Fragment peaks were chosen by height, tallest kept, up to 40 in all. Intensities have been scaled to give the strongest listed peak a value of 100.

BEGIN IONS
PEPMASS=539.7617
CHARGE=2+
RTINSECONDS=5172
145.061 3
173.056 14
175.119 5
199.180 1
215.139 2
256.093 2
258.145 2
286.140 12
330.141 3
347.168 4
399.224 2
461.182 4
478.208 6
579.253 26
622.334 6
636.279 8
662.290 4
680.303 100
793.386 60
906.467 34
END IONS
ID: [+43.0058]-ELLTTMGDR, 0.90
Modified residues: carbamylation on the N-terminus
Elemental formula: C43H75N13O17S
Monoisotopic mass: 1077.5125 Da
Intensity explained: 94%
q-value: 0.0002
Measured neutral mass: 1077.509 Da
What each peak is: 175.119 y1 +R; 347.168 y3 +GD; 478.208 y4 +M; 579.253 y5 +T; 680.303 y6 +T; 793.386 y7 +L; 906.467 y8 +L; 173.056 b1 +[+43.0058]-E; 286.140 b2 +L; 399.224 b3 +L; 330.141 y3-NH3; 461.182 y4-NH3; 662.290 y6-H2O; 145.061 a1; 258.145 a2; 215.139 LT internal

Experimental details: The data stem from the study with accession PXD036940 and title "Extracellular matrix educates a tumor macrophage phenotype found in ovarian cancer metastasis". The sample derives from Homo sapiens. Sample conditions: clinical group: ovarian cancer metastasis; extract: ECM enrichment, urea solubilization, trypsin digest. Protein cleavage by trypsin. The spectra were recorded on Q Exactive.